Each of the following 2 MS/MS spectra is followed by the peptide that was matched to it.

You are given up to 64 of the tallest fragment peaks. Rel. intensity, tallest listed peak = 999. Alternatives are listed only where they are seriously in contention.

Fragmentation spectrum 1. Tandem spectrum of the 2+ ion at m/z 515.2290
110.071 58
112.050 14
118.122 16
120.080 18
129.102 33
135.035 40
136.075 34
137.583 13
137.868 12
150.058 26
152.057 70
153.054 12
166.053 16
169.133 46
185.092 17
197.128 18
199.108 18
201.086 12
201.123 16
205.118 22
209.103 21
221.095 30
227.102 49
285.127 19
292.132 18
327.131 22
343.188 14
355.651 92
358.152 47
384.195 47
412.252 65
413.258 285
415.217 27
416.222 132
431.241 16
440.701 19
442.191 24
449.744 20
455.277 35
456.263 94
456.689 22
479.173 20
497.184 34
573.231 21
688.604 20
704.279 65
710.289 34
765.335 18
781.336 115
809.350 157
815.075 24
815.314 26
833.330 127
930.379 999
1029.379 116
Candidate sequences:
1. VPENTMHAM (confident)
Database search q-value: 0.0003 | Order taken from the database: N4-M6
Peak identities: 110.07 is immonium H; 150.06 is y1+; 169.13 is a2+; 197.13 is b2+; 199.11 is int PE-CO; 209.10 is int HA; 221.10 is y2+; 227.10 is int PE; 358.15 is y3+; 440.70 is b8++; 442.19 is int PENT; 456.69 is y8-H2O++; 573.23 is int PENTM; 704.28 is y6+; 710.29 is int PENTMH; 809.35 is b7+; 815.31 is y7-H2O+; 833.33 is y7+; 930.38 is y8+

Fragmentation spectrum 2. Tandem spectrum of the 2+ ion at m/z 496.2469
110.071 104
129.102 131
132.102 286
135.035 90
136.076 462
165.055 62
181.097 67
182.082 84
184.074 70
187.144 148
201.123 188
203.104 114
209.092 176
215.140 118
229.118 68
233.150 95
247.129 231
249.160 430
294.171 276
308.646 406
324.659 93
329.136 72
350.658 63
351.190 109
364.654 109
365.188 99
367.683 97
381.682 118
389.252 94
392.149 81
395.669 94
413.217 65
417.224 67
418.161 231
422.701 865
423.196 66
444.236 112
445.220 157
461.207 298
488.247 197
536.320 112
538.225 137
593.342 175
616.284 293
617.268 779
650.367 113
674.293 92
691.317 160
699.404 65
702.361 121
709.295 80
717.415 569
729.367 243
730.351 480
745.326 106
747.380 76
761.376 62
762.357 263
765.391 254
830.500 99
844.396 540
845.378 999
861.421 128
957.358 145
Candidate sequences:
1. EPDGGFRTL (fairly confident)
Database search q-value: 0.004 | Order taken from the database: E1-P2
Peak identities: 132.10 is y1+; 209.09 is b2-H2O+; 215.14 is y2-H2O+; 233.15 is y2+; 389.25 is y3+; 536.32 is y4+; 593.34 is y5+; 650.37 is y6+; 747.38 is y7-H2O+; 765.39 is y7+

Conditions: Source species: Homo sapiens. Frozen tumour tissue was homogenised and lysed in CHAPS. MHC I complexes were immunoprecipitated with W6/32, eluted with acid and peptides desalted on C18 stage tips. Runs used a nanoLC Aurora 25 cm C18 column with a 106 min gradient on an Orbitrap Ascend in DDA mode. The sample: material: primary tumor tissue (rectum); clinical group: rectum adenocarcinoma; extract: HLA class I peptides (W6/32 immunoprecipitation). No digest: the peptides were measured without adding a protease. Source instrument: Orbitrap Ascend.